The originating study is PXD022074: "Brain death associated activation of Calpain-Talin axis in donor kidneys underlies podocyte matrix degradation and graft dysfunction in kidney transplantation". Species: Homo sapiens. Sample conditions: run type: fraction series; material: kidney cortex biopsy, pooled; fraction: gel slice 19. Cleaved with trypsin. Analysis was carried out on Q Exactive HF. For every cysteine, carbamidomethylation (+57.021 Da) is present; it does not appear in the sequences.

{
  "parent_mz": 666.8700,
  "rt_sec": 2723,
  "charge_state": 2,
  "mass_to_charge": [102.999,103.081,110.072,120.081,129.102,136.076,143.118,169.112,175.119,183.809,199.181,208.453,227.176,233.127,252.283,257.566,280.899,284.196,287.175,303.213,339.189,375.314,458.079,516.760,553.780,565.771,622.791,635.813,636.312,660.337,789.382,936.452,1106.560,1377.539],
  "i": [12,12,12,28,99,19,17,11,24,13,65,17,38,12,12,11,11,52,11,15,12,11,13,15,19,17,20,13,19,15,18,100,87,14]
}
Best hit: LLGIFENQDRK
Confidence: 99%
Chemical formula: C59H97N17O18
Monoisotopic mass: 1331.7197 Da
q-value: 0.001
Organism: Homo sapiens
Peak annotations:
303.213 → y2
660.337 → y5
789.382 → y6
936.452 → y7
1106.560 → y9
553.780 → y9^2+
227.176 → b2
284.196 → b3
129.102 → y1-H2O
516.760 → y8-NH3^2+
199.181 → a2
120.081 → F immonium